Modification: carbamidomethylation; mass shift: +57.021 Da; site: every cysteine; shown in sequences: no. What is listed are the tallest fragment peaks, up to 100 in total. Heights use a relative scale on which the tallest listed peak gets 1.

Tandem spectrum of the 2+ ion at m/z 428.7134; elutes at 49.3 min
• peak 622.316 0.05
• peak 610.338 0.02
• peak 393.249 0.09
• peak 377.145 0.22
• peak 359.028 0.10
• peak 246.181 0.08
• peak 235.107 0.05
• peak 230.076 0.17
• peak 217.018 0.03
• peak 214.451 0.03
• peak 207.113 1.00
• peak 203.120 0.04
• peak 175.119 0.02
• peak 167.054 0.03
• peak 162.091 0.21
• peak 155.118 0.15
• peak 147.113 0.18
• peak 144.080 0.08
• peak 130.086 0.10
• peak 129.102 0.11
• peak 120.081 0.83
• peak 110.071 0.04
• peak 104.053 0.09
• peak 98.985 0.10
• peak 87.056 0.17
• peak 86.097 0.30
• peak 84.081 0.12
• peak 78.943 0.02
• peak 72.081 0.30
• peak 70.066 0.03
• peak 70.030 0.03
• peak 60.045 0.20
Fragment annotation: 147.113 [y1 +K], 246.181 [y2 +V], 393.249 [y3 +F], 622.316 [y5 +ND], 235.107 [b2 +SF], 129.102 [y1-H2O], 130.086 [y1-NH3], 60.045 [a1], 207.113 [a2], 230.076 [internal-ND], 377.145 [internal-FND], 72.081 [immonium V], 84.081 [immonium K-NH3], 87.056 [immonium N], 120.081 [immonium F]
Possible peptides:
1. SFNDFVK, confident, 98%
Modifications: none
Elemental formula: C40H57N9O12
Theoretical neutral mass: 855.4127 Da
Precursor error: -0.5 ppm
Backbone bonds with an ion: 4 of 6
Order not shown by the fragments: S1-F2, N3-D4

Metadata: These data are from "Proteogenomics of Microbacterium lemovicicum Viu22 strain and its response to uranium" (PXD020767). The origin of the sample is Microbacterium sp. LEw-1055. The sample: strain: Viu22. For digestion, trypsin was used. MS used: Q Exactive HF.